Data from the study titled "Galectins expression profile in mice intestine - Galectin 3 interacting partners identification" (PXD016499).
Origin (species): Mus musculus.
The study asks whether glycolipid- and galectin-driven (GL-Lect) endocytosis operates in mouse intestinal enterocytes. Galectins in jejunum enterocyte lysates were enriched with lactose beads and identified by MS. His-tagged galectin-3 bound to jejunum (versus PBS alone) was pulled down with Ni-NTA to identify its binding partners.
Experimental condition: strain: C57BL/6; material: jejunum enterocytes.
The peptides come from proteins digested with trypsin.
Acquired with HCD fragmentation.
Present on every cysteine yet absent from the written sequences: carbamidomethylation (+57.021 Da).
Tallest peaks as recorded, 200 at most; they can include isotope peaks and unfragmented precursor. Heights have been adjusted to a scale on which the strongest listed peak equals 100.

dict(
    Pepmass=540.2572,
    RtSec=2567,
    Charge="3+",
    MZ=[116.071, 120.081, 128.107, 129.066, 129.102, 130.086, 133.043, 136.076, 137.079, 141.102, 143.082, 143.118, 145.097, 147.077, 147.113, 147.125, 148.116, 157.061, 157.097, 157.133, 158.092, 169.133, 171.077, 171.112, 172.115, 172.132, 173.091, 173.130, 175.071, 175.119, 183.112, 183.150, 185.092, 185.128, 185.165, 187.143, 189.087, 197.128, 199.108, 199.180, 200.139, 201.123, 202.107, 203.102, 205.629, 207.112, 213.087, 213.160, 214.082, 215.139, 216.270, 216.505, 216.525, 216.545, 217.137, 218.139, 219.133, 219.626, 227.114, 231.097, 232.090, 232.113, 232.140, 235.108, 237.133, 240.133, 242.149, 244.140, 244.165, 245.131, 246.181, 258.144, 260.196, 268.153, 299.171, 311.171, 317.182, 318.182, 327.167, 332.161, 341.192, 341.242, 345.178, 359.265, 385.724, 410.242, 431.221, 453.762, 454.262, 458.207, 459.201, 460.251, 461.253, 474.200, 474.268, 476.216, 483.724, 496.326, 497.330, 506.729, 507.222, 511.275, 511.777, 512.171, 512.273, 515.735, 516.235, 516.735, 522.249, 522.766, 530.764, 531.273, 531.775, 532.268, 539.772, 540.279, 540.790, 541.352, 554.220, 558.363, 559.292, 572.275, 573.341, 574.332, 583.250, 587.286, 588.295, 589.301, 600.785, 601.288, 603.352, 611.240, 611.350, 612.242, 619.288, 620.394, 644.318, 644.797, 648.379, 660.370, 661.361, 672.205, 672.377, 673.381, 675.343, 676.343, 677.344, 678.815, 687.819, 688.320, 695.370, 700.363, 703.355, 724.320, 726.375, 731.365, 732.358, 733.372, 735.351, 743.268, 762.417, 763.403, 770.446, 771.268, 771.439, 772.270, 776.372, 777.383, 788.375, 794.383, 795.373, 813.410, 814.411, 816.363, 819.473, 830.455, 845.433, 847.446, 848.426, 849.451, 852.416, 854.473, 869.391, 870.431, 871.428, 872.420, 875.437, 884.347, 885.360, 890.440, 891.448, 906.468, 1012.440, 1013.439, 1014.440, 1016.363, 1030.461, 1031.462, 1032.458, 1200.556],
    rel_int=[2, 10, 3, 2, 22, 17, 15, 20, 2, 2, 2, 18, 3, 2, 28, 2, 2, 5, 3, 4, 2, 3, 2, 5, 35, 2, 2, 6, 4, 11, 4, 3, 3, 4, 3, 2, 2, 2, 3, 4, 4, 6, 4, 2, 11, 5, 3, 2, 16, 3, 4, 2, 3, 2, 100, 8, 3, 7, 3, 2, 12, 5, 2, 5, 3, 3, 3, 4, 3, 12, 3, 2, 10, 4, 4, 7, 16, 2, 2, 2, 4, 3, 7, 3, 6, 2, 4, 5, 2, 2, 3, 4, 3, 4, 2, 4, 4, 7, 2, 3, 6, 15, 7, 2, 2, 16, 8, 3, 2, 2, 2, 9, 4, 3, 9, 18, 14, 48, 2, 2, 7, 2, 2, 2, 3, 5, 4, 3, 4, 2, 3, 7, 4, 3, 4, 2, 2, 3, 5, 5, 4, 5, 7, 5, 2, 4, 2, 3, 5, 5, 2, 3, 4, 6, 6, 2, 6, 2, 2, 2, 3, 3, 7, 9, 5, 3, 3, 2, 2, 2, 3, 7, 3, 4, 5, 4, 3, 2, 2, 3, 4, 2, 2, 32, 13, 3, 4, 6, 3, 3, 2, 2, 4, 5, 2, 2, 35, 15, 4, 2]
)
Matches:
  MISSGICGSDDHVLK | 0.99
Modified residues: only the fixed ones; Chemical formula: C66H111N19O24S2; Calculated mass: 1617.7491 Da; Precursor error: +0.4 ppm; Bond coverage: 13 of 14; Protein: Alcohol dehydrogenase 6A (class V) (Adh6a, E9Q5Z6); Location: 41-55; Protein's organism: Mus musculus; Measured neutral mass: 1617.750 Da
What each peak is: a2 at 217.14; y9 at 1030.46; y8 at 870.43; y1 at 147.11; y1-H2O at 129.10; y1-NH3 at 130.09; internal-SSG-H2O at 214.08; y9²⁺ at 515.74; imm(C(cam)) at 133.04; y9 13C at 1031.46; y8 13C at 871.43; b2 at 245.13; internal-SSG at 232.09; y2 at 260.20; a2 13C at 218.14; y9²⁺ 13C at 516.24; y4 at 496.33; y7 at 813.41; internal-ISSG at 345.18; y9-NH3²⁺ at 507.22; y6 at 726.38; y13²⁺ at 687.82; y9-NH3 at 1013.44; y13²⁺ 13C at 688.32; y9 13C2 at 1032.46; y5 at 611.35; y11²⁺ at 600.79; b5 at 476.22; y8-H2O at 852.42; y7 13C at 814.41; internal-SGI-H2O at 240.13; y3 at 359.27; y9-H2O²⁺ at 506.73; y9²⁺ 13C2 at 516.74; y13-H2O²⁺ at 678.82; internal-SGI at 258.14; y11²⁺ 13C at 601.29; b5-H2O at 458.21; y11 at 1200.56; y9-NH3 13C at 1014.44; b3 at 332.16; y1 13C at 148.12; y10²⁺ at 572.28; y14-H2O²⁺ at 735.35; y4 13C at 497.33